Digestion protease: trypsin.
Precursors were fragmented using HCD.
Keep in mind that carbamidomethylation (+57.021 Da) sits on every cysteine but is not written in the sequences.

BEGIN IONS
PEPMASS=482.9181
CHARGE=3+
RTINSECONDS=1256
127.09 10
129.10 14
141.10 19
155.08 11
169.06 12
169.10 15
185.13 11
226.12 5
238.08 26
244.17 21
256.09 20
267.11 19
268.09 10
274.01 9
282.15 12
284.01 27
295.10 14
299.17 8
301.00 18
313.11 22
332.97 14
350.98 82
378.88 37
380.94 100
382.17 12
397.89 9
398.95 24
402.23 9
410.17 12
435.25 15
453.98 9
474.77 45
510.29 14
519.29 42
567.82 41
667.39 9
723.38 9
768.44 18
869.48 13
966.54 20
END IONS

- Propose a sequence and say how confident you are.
  [Gln->pyro-Glu]-QGSGPAPTTHKGTPK [99%]

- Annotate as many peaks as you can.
  244.17 (y2+), 402.23 (y4+), 667.39 (y6+), 768.44 (y7+), 869.48 (y8+), 435.25 (y8++), 966.54 (y9+), 519.29 (y10++), 567.82 (y11++), 397.89 (y12+++), 169.06 (b2+), 256.09 (b3+), 313.11 (b4+), 410.17 (b5+), 129.10 (y1-H2O+), 474.77 (y9-H2O++), 510.29 (y10-H2O++), 238.08 (b3-H2O+), 295.10 (b4-H2O+), 382.17 (a5+), 127.09 (internal-GP-CO), 141.10 (internal-PA-CO), 155.08 (internal-GP), 169.10 (internal-PA), 226.12 (internal-GPA)